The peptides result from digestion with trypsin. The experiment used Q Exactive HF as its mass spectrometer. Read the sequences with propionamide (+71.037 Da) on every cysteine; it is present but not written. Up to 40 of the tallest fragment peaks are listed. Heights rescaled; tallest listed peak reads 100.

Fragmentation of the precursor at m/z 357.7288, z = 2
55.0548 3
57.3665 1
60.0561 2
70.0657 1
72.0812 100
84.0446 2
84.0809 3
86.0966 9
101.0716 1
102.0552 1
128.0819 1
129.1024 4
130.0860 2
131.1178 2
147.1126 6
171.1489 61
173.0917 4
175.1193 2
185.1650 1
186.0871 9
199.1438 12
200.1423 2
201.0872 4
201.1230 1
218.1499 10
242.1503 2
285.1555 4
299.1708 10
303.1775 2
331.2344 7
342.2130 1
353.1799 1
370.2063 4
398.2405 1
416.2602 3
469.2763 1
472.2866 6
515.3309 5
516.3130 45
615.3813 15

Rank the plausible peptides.
- VVGQLAK | very likely

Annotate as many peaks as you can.
72.0812 (Imm-V), 84.0446 (Imm-Q-17), 84.0809 (Imm-K-17), 86.0966 (Imm-L/I), 101.0716 (Imm-Q), 129.1024 (y1-18), 130.0860 (y1-17), 147.1126 (y1), 171.1489 (a2), 186.0871 (internal GQ), 199.1438 (b2), 201.1230 (y2-17), 218.1499 (y2), 242.1503 (internal QL), 285.1555 (internal VGQ), 299.1708 (internal GQL), 331.2344 (y3), 370.2063 (internal GQLA), 398.2405 (internal VGQL), 516.3130 (y5), 615.3813 (y6)

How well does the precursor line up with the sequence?
The expected m/z is 357.7291, making the error -0.7 ppm.